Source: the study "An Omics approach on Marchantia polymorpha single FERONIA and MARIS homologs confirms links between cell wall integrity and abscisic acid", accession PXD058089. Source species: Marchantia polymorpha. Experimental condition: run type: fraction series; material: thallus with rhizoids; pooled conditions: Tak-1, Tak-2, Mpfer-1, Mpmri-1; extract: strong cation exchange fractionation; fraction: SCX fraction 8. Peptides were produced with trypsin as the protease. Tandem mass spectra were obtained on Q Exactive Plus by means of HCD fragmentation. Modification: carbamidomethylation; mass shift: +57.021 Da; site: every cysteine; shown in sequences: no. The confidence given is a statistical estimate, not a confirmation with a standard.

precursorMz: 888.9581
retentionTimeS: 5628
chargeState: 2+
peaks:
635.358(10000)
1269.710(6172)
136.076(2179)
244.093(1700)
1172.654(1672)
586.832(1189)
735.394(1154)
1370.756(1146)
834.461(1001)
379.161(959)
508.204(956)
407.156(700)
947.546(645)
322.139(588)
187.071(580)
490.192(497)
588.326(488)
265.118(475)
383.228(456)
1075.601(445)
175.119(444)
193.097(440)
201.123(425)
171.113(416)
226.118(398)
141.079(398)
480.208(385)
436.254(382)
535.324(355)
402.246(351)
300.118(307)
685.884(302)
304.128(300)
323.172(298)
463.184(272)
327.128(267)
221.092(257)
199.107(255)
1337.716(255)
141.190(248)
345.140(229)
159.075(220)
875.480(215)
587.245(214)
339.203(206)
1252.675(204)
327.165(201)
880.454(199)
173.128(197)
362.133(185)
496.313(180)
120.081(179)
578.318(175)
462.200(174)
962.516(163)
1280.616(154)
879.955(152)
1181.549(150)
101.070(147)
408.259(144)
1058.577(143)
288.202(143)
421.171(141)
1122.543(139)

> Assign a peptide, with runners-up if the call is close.
DAGYTPPQIVFWNLR - firm, 99%

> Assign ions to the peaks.
175.119 -> y1, 288.202 -> y2, 402.246 -> y3, 588.326 -> y4, 735.394 -> y5, 834.461 -> y6, 947.546 -> y7, 1075.601 -> y8, 1172.654 -> y9, 586.832 -> y9^2, 1269.710 -> y10, 635.358 -> y10^2, 1370.756 -> y11, 685.884 -> y11^2, 187.071 -> b2, 244.093 -> b3, 407.156 -> b4, 508.204 -> b5, 1058.577 -> y8-NH3, 578.318 -> y9-NH3^2, 1252.675 -> y10-NH3, 490.192 -> b5-H2O, 587.245 -> b6-H2O, 159.075 -> a2, 379.161 -> a4, 480.208 -> a5, 879.955 -> precursor-H2O^2, 171.113 -> int(TP-CO), 193.097 -> int(GY-CO), 199.107 -> int(TP), 221.092 -> int(GY), 226.118 -> int(PQ), 265.118 -> int(YT), 304.128 -> int(GYT-H2O), 322.139 -> int(GYT), 323.172 -> int(PPQ), 339.203 -> int(PQI), 436.254 -> int(PPQI), 535.324 -> int(PPQIV), 101.070 -> imm. Q, 120.081 -> imm. F, 136.076 -> imm. Y, 880.454 -> precursor-H2O^2+i

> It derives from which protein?
DUF2828 domain-containing protein (AXG93_4698s1240, A0A176VHT3), residues 654 to 668; number of other genes with the same peptide: 1.